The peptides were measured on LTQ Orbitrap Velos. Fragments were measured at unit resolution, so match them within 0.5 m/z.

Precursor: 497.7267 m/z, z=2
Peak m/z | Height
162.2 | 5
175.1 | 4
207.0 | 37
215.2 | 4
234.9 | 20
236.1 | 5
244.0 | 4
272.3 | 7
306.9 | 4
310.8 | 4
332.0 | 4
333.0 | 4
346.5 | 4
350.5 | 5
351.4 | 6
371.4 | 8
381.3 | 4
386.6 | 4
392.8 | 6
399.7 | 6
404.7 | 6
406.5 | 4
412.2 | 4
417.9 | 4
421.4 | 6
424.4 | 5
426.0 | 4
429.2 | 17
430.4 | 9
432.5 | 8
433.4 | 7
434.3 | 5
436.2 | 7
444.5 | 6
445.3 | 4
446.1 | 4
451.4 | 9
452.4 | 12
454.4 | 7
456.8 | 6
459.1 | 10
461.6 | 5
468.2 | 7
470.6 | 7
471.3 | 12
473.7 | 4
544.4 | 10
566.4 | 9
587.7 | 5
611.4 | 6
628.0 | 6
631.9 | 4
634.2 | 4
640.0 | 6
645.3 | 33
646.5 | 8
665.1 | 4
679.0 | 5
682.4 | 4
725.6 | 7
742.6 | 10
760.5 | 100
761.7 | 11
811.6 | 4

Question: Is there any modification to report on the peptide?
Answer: Yes, oxidation on M1 and carbamidomethylation on C6.

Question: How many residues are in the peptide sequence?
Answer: A total of 8 residues.

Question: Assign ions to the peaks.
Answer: 272.3 y2; 760.5 y6; 742.6 y6-H2O; 207.0 a2

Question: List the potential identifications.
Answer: M[Oxidation]SNITC[Carbamidomethyl]PR [98%]

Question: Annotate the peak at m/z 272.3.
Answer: Ion y2 is the peak at m/z 272.3: the last 2 residues (PR), charge 1+.

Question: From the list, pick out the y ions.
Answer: y2 and y6.